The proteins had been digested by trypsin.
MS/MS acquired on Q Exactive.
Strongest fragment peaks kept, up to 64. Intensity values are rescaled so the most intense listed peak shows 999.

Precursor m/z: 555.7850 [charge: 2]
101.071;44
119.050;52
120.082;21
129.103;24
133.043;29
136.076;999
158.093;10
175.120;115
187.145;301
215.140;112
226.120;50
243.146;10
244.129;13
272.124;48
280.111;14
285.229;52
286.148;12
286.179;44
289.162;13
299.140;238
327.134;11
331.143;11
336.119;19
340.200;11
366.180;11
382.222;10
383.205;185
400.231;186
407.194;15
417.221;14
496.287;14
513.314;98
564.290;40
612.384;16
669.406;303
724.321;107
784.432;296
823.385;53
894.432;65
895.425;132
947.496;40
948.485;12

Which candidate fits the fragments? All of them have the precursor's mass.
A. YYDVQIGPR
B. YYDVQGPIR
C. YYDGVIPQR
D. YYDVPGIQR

The answer is C.

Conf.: confident, 99%
Peaks accounted for: 136.076 = immonium Y | 669.406 = y6 | 784.432 = y7 | 299.140 = a2 | 400.231 = y3 | 383.205 = y3-NH3 | 175.120 = y1 | 513.314 = y4 | 226.120 = int PQ | 272.124 = int DGV | 101.071 = immonium Q | 947.496 = y8 | 336.119 = int YDG | 612.384 = y5 | 496.287 = y4-NH3 | 286.148 = y2-NH3 | 327.134 = b2 | 382.222 = y3-H2O | 158.093 = y1-NH3